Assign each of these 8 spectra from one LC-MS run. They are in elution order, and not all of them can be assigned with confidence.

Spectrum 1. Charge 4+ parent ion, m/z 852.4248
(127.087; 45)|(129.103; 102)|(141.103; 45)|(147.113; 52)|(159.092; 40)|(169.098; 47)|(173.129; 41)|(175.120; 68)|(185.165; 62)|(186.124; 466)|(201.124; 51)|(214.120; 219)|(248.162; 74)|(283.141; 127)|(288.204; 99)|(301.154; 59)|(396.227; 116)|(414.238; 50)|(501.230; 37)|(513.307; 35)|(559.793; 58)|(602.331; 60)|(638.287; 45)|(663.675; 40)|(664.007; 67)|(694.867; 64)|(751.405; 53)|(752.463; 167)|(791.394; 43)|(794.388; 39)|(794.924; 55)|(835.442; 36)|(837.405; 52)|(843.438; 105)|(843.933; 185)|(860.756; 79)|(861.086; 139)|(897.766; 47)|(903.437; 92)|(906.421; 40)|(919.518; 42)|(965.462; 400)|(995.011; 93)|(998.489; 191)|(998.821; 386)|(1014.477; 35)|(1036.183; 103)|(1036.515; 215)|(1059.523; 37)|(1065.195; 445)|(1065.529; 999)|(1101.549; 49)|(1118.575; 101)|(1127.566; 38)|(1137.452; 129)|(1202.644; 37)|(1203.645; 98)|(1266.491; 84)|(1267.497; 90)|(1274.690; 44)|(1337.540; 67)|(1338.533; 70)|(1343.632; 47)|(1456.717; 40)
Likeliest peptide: NVSLVWQAEEFDIPLRERDEEGFTEELR
Posterior probability: 0.90
Precursor error: +6.6 ppm
Backbone bonds with an ion: 9 of 27
Observed mass: 3405.670 Da
Explained peaks: 175.120 [y(1)]; 288.204 [y(2)]; 995.011 [y(16)++]; 663.675 [y(16)+++]; 860.756 [y(21)+++]; 903.437 [y(22)+++]; 965.462 [y(23)+++]; 998.489 [y(24)+++]; 1036.183 [y(25)+++]; 1065.195 [y(26)+++]; 214.120 [b(2)]; 301.154 [b(3)]; 414.238 [b(4)]; 513.307 [b(5)]; 283.141 [b(3)-H2O]; 396.227 [b(4)-H2O]; 186.124 [a(2)]; 159.092 [Imm-W]; 664.007 [y(16)+++ isotope]; 861.086 [y(21)+++ isotope]; 998.821 [y(24)+++ isotope]; 1036.515 [y(25)+++ isotope]; 1065.529 [y(26)+++ isotope]

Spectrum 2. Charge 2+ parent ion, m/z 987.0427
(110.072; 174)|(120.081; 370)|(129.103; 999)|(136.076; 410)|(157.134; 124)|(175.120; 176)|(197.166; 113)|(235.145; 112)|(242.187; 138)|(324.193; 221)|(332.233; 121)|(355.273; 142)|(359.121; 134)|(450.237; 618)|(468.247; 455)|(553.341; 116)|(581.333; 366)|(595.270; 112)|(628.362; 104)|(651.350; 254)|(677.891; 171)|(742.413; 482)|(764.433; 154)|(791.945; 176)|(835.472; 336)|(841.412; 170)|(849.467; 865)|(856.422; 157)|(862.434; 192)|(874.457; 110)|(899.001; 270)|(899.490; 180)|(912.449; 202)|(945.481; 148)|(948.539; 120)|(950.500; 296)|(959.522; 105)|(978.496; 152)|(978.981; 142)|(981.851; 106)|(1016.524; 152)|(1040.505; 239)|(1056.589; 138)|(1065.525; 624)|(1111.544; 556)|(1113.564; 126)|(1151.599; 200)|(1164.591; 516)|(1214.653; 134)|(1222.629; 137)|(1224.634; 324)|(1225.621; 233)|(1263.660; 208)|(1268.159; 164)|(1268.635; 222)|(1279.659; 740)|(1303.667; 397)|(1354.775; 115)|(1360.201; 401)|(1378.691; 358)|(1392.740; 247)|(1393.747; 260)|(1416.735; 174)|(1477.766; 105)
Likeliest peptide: (pyro)-QIVSGLIGAYDAEELVGKK
Posterior probability: 0.90
Precursor error: +9.7 ppm
Backbone bonds with an ion: 7 of 18
Observed mass: 1972.071 Da
Explained peaks: 332.233 [y(3)]; 1151.599 [y(10)]; 1222.629 [y(11)]; 1279.659 [y(12)]; 1392.740 [y(13)]; 324.193 [b(3)]; 468.247 [b(5)]; 581.333 [b(6)]; 129.103 [y(1)-H2O]; 450.237 [b(5)-H2O]; 553.341 [a(6)]; 136.076 [Imm-Y]; 1393.747 [y(13) isotope]
Apparently also in the isolation window: KLIAGELRDGTTVEVDVVDDALSFRIE (3+), giving 242.187 [b(2)]; 355.273 [b(3)]; 651.350 [y(5)]; 764.433 [y(6)]; 835.472 [y(7)]; 950.500 [y(8)]; 1065.525 [y(9)]; 1164.591 [y(10)]; 1263.660 [y(11)]; 1354.775 [b(13)]; 1378.691 [y(12)]; 1477.766 [y(13)]

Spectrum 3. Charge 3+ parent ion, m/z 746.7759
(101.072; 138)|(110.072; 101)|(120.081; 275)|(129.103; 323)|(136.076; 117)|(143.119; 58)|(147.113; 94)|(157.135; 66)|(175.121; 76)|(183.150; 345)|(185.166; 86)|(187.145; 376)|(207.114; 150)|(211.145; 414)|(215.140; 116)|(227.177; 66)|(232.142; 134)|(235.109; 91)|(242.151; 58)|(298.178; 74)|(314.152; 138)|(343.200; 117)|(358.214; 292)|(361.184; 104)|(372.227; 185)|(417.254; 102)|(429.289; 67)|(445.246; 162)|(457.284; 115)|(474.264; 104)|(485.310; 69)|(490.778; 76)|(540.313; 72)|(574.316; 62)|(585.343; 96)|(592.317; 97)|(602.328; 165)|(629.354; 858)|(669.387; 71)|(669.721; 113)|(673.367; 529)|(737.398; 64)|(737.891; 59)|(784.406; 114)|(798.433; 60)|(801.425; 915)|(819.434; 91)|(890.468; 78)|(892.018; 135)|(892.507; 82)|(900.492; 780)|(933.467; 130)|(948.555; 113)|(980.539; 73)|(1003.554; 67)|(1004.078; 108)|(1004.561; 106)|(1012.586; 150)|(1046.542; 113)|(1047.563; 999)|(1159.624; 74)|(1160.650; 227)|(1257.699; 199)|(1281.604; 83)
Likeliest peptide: TIQLTLEKLEEDLVKLPQK
Posterior probability: 0.90
Precursor error: +7.9 ppm
Backbone bonds with an ion: 7 of 18
Observed mass: 2237.306 Da
Explained peaks: 147.113 [y(1)]; 372.227 [y(3)]; 485.310 [y(4)]; 892.018 [y(15)++]; 948.555 [y(16)++]; 1012.586 [y(17)++]; 215.140 [b(2)]; 343.200 [b(3)]; 585.343 [b(10)++]; 129.103 [y(1)-H2O]; 1004.078 [y(17)-NH3++]; 540.313 [b(5)-NH3]; 187.145 [a(2)]; 101.072 [Imm-Q]

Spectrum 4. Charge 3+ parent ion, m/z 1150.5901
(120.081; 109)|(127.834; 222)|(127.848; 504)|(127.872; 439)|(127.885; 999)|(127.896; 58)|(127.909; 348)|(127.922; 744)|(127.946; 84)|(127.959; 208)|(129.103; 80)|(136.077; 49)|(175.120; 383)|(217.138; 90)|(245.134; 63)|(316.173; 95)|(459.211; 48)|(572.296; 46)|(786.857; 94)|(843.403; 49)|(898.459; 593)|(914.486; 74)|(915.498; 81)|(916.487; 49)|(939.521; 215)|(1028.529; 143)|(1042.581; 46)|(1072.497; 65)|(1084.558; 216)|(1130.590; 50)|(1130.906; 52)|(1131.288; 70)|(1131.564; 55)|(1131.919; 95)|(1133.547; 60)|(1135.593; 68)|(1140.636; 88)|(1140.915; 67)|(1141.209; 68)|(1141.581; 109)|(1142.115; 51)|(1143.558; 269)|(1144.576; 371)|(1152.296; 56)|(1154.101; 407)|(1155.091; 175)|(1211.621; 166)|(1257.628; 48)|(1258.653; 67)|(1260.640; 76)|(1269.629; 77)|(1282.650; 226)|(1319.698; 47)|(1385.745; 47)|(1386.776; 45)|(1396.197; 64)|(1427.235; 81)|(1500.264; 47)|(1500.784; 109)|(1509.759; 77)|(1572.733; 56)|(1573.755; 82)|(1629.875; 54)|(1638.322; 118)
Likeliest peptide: MLAVNLDRDDNWELLVNRPISTASQFFER
Posterior probability: 0.90
Precursor error: +8.3 ppm
Backbone bonds with an ion: 10 of 28
Observed mass: 3448.748 Da
Explained peaks: 175.120 [y(1)]; 1072.497 [y(9)]; 1282.650 [y(11)]; 939.521 [y(16)++]; 1154.101 [y(19)++]; 1211.621 [y(20)++]; 245.134 [b(2)]; 316.173 [b(3)]; 1028.529 [b(9)]; 1143.558 [b(10)]; 1572.733 [b(13)]; 786.857 [b(13)++]; 843.403 [b(14)++]; 1084.558 [b(18)++]; 1500.264 [b(26)++]; 1638.322 [b(28)++]; 1396.197 [y(23)-NH3++]; 1509.759 [y(25)-NH3++]; 217.138 [a(2)]; 1144.576 [parent-H2O+++]; 120.081 [Imm-F]

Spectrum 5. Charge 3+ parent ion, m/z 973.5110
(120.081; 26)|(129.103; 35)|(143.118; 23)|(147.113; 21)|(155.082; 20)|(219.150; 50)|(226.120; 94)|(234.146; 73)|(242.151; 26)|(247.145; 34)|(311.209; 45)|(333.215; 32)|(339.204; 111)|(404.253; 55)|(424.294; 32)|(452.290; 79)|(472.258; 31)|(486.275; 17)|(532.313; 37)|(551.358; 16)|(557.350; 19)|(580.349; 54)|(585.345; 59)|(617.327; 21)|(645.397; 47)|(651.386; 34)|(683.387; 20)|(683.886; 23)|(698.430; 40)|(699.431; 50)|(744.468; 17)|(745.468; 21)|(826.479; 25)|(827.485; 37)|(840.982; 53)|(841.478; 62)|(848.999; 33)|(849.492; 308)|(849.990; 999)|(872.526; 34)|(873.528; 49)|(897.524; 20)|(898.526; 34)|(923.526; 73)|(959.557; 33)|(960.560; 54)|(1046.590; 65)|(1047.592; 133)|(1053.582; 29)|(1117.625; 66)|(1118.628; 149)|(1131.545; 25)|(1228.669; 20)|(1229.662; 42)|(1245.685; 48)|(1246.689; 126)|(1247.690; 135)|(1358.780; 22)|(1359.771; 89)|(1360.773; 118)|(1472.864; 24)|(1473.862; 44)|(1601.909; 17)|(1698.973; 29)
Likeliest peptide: KILTALVNDEVLEYWSSGSTTMYGLK
Posterior probability: 0.60
Observed mass: 2917.511 Da
Explained peaks: 147.113 [y(1)]; 1131.545 [y(11)]; 1601.909 [b(14)]; 129.103 [y(1)-H2O]
Apparently also in the isolation window: VFPGALLQASSGAVLQAVSK (2+), giving 234.146 [y(2)]; 247.145 [b(2)]; 333.215 [y(3)]; 404.253 [y(4)]; 472.258 [b(5)]; 532.313 [y(5)]; 645.397 [y(6)]; 826.479 [b(8)]; 872.526 [y(9)]; 897.524 [b(9)]; 959.557 [y(10)]; 1046.590 [y(11)]; 1117.625 [y(12)]; 1245.685 [y(13)]

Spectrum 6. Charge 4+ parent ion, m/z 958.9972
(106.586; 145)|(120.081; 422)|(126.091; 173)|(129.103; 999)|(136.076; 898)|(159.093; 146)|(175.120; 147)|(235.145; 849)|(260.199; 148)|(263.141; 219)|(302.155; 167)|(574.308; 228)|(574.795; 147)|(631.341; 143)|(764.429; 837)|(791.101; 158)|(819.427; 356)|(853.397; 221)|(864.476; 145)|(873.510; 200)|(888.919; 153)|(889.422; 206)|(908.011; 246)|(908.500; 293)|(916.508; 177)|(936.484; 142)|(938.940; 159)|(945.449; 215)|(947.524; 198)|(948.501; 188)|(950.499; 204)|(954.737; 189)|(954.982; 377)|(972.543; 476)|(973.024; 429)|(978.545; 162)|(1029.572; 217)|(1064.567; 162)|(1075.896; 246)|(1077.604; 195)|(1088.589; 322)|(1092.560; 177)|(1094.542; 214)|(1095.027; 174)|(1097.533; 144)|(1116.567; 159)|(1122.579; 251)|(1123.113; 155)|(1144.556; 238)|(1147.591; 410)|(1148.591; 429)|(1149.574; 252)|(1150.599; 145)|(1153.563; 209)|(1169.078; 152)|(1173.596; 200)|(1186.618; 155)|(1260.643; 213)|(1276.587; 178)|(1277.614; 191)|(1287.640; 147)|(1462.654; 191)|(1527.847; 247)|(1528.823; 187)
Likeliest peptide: TTGNDLEERMESVKDALESSIPGIIAEKEEISSVR
Posterior probability: 0.90
Precursor error: +14.3 ppm
Backbone bonds with an ion: 11 of 34
Observed mass: 3831.960 Da
Explained peaks: 175.120 [y(1)]; 819.427 [y(7)]; 947.524 [y(8)]; 1147.591 [y(10)]; 574.308 [y(10)++]; 1527.847 [y(14)]; 764.429 [y(14)++]; 864.476 [y(16)++]; 908.011 [y(17)++]; 972.543 [y(18)++]; 1064.567 [y(20)++]; 791.101 [y(22)+++]; 1462.654 [b(13)]; 853.397 [b(15)++]; 888.919 [b(16)++]; 945.449 [b(17)++]; 1153.563 [b(21)++]; 1144.556 [b(21)-H2O++]; 954.737 [parent-NH3++++]; 889.422 [b(16)++ isotope]; 954.982 [parent-NH3++++ isotope]; 1148.591 [y(10) isotope]

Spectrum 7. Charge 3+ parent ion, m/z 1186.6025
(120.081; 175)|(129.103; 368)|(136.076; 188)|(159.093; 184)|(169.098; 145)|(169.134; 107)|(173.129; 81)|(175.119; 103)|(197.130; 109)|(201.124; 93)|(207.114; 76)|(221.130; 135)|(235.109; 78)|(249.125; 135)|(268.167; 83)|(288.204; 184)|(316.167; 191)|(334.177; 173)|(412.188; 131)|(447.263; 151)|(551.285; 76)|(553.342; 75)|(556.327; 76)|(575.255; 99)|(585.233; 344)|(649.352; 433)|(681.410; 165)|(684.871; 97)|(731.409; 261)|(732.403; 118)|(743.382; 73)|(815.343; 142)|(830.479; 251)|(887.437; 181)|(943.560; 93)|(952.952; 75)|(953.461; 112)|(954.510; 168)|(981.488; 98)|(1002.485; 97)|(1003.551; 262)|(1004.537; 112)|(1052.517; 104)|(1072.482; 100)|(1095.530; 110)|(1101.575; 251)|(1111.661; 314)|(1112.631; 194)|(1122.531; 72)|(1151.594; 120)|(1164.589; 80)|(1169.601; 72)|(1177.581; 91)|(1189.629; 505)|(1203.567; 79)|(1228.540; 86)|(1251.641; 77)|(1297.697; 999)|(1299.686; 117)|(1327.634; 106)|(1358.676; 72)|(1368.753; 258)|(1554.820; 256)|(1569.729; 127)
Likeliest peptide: FSVIVDDKVWPGEWDMVWAPVFSADGAHVAVK
Posterior probability: 0.90
Precursor error: +10.3 ppm
Backbone bonds with an ion: 15 of 31
Observed mass: 3556.786 Da
Explained peaks: 553.342 [y(5)]; 681.410 [y(7)]; 954.510 [y(10)]; 1101.575 [y(11)]; 551.285 [y(11)++]; 1297.697 [y(13)]; 649.352 [y(13)++]; 1368.753 [y(14)]; 684.871 [y(14)++]; 1554.820 [y(15)]; 1327.634 [y(24)++]; 235.109 [b(2)]; 334.177 [b(3)]; 447.263 [b(4)]; 1003.551 [b(9)]; 1189.629 [b(10)]; 887.437 [b(15)++]; 952.952 [b(16)++]; 1002.485 [b(17)++]; 1095.530 [b(18)++]; 129.103 [y(1)-H2O]; 316.167 [b(3)-H2O]; 1122.531 [b(19)-NH3++]; 207.114 [a(2)]; 169.098 [int(AP)]; 169.134 [int(PV-CO)]; 197.130 [int(PV)]; 268.167 [int(APV)]; 585.233 [int(PGEWD)]; 120.081 [Imm-F]; 159.093 [Imm-W]; 953.461 [b(16)++ isotope]

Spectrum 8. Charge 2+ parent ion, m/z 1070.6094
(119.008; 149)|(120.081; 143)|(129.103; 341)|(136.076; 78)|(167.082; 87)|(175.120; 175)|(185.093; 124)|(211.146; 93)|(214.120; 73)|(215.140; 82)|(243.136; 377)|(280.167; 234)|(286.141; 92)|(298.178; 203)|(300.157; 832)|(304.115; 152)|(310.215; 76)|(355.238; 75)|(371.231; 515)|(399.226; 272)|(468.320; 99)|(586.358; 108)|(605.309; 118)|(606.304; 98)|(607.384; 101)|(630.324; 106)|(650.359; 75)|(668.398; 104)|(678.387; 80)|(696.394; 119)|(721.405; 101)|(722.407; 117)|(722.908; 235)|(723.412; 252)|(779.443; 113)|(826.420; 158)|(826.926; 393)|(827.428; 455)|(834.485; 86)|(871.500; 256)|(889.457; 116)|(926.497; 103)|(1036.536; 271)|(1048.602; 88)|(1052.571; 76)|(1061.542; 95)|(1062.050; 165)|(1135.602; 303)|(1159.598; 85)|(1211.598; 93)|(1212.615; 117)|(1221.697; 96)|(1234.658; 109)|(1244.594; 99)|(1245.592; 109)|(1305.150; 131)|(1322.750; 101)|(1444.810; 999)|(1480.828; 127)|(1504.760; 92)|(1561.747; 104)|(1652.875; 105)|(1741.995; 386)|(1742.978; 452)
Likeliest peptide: IEGVPSLPLVVNAEFESLVK
Posterior probability: 0.90
Precursor error: +10.1 ppm
Backbone bonds with an ion: 9 of 19
Observed mass: 2139.204 Da
Explained peaks: 722.407 [y(6)]; 1036.536 [y(9)]; 1135.602 [y(10)]; 1234.658 [y(11)]; 1444.810 [y(13)]; 722.908 [y(13)++]; 779.443 [y(14)++]; 1741.995 [y(16)]; 871.500 [y(16)++]; 243.136 [b(2)]; 300.157 [b(3)]; 399.226 [b(4)]; 696.394 [b(7)]; 129.103 [y(1)-H2O]; 678.387 [b(7)-H2O]; 215.140 [a(2)]; 371.231 [a(4)]; 668.398 [a(7)]; 280.167 [int(PSL-H2O)]; 286.141 [int(EGV)]; 298.178 [int(PSL)]; 310.215 [int(PLV)]; 607.384 [int(PSLPLV)]; 120.081 [Imm-F]; 723.412 [y(13)++ isotope]

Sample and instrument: The study covers Nitratidesulfovibrio vulgaris str. Hildenborough and Methanococcus maripaludis S2. Experimental condition: material: whole cells; medium: CCMA medium, anaerobic, 37 °C; time: stationary phase. Digested with trypsin. For these measurements the instrument was Orbitrap Exploris 480 and fragmentation was done by HCD.